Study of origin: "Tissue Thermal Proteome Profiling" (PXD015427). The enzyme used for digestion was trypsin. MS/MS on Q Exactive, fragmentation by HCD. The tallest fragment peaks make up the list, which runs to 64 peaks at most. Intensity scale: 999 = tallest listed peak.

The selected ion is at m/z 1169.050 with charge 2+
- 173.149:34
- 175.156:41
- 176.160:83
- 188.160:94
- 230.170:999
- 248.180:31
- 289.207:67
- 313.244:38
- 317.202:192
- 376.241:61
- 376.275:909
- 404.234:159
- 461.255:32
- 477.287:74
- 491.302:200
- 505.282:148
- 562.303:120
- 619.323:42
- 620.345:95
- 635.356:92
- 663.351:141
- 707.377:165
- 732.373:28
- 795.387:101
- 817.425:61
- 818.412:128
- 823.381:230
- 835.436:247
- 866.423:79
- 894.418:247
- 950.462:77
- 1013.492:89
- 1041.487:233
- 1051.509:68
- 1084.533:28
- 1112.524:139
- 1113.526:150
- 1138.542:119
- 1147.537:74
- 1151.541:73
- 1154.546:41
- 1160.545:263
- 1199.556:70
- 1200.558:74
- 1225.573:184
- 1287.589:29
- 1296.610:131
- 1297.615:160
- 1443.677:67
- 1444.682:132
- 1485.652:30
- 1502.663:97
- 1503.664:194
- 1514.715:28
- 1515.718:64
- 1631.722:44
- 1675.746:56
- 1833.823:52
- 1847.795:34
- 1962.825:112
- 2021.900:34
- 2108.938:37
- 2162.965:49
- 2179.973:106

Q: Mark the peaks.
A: 376.28 = y1; 491.30 = y2; 620.35 = y3; 707.38 = y4; 835.44 = y5; 950.46 = y6; 1051.51 = y7; 1138.54 = y8; 1225.57 = y9; 1296.61 = y10; 1443.68 = y11; 1514.72 = y12; 317.20 = b1; 404.23 = b2; 505.28 = b3; 562.30 = b4; 663.35 = b5; 823.38 = b6; 894.42 = b7; 1041.49 = b8; 1112.52 = b9; 1199.56 = b10; 1502.66 = b13; 817.43 = y5-H2O; 818.41 = y5-NH3; 289.21 = a1; 376.24 = a2; 477.29 = a3; 635.36 = a5; 795.39 = a6; 866.42 = a7; 1013.49 = a8; 1084.53 = a9; 1160.55 = prec-NH3^2+; 230.17 = whole tag; 1113.53 = b9 isotope; 1200.56 = b10 isotope; 1297.62 = y10 isotope

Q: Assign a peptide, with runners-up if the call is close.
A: (+229.16)-SSTGTC(+57.02)AFASSTDQSEDK(+229.16)
Est. probability: 0.99

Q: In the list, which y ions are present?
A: y1, y2, y3, y4, y5, y6, y7, y8, y9, y10, y11 and y12.

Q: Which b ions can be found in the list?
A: b1, b2, b3, b4, b5, b6, b7, b8, b9, b10 and b13.

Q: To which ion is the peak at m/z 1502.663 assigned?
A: Identity of m/z 1502.663: b13 - the first 13 residues (SSTGTCAFASSTD), charge 1+.